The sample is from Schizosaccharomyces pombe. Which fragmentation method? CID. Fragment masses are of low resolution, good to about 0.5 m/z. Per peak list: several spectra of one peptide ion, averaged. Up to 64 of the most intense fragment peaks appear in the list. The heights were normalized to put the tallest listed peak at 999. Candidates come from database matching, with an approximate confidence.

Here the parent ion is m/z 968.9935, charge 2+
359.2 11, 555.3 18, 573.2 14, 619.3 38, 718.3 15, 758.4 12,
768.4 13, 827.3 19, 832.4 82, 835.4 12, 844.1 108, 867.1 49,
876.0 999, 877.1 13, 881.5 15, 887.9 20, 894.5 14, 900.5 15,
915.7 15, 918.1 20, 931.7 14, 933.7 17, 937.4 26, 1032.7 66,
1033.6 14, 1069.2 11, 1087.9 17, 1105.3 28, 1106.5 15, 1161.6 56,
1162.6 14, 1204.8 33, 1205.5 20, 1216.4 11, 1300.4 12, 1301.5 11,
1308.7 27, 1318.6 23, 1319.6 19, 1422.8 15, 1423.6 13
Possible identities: {"SVPSSGNFESINVM(+15.99)LALR": 0.99}
Modifications: oxidation on M14; Elemental formula: C83H137N23O28S; Calculated monoisotopic mass: 1935.9724 Da; Intensity explained: 71%; Cleavages seen: 7 of 17; Protein match: Ubiquitin homeostasis protein lub1 (lub1, O94289)
Peaks accounted for:
359.2 → y3
619.3 → y5
832.4 → y7
867.1 → y16-H2O++
876.0 → y16++
1032.7 → y9
1033.6 → y9 isotope
1161.6 → y10
1162.6 → y10 isotope
1308.7 → y11
1318.6 → b13
1319.6 → b13 isotope